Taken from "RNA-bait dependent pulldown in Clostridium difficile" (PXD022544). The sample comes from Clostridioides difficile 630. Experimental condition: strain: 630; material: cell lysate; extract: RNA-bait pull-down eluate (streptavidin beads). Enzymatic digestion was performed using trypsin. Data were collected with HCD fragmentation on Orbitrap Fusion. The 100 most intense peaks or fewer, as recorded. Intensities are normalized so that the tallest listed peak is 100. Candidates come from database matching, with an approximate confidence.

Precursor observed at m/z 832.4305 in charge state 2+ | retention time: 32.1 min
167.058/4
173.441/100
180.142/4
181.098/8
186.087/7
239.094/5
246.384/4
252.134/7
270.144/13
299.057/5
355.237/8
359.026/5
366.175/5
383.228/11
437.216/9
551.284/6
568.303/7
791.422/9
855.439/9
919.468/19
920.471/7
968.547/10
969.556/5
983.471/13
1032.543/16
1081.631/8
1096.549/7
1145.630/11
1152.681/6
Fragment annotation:
y8	983.471
y9 +I	1096.549
b2 +AN	186.087
b6	568.303
y8-CH4SO	919.468
y10-CH4SO	1145.630
b4-H2O	366.175
b5-H2O	437.216
b6-NH3	551.284
y8-CH4SO+i	920.471
Suggested sequence: ANPTALIQSSVM(ox)M(ox)LR, probability 60%; something unlisted, probability 40%